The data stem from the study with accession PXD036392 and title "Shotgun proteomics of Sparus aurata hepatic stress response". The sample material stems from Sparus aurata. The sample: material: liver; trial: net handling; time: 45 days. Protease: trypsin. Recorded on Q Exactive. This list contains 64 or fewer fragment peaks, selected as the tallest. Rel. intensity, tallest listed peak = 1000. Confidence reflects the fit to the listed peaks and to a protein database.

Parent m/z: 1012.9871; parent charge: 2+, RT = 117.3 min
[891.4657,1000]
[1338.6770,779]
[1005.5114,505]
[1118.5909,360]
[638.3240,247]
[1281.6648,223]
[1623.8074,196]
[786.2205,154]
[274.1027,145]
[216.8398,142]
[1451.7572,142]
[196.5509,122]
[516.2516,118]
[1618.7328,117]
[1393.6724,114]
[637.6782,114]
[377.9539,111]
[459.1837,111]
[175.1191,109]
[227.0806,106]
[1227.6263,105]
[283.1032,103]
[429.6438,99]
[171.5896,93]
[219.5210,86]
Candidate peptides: {"DGQTGDIGYLNPGVFTQSR": "99%"}
Elemental formula: C87H133N25O31
Monoisotopic mass: 2023.9599 Da
Explained intensity: 75%
Cleavages seen: 10 of 18
Protein match: Vitamin K-dependent gamma-carboxylase (GGCX, A1KXW0)
Organism: Sparus aurata
Residues the ladder does not order: D1-T4, P12-V14, F15-S18
Ions assigned: 175.1191 [y1], 274.1027 [int(TGD)], 283.1032 [b3-H2O], 459.1837 [b5], 638.3240 [y5], 891.4657 [y8], 1005.5114 [y9], 1118.5909 [y10], 1281.6648 [y11], 1338.6770 [y12], 1451.7572 [y13], 1618.7328 [b16-NH3], 1623.8074 [y15]